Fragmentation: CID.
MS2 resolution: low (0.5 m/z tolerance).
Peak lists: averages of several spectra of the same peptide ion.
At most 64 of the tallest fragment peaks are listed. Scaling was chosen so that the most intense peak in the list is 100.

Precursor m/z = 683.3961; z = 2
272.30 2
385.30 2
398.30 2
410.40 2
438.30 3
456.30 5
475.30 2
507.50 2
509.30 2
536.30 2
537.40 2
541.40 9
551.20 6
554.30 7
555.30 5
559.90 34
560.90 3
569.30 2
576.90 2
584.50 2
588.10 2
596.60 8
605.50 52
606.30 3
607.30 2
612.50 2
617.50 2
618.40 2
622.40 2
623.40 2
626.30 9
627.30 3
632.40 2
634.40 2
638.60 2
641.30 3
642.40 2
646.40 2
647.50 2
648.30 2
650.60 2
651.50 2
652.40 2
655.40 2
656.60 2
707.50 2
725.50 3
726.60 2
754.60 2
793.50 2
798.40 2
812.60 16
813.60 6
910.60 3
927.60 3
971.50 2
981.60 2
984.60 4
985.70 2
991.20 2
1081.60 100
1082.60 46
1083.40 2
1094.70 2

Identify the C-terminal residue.
It is arginine (R).

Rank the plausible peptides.
- GVKPGDSVAVALPR [almost certain, 99%]

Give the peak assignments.
385.30 is y3; 438.30 is y4-H2O; 456.30 is y4; 541.40 is y11++; 554.30 is b6; 605.50 is y12++; 626.30 is y6; 627.30 is y6 M+1; 641.30 is b7; 707.50 is y7-H2O; 725.50 is y7; 726.60 is y7 M+1; 812.60 is y8; 813.60 is y8 M+1; 927.60 is y9; 981.60 is b11; 984.60 is y10; 985.70 is y10 M+1; 1081.60 is y11; 1082.60 is y11 M+1; 1094.70 is b12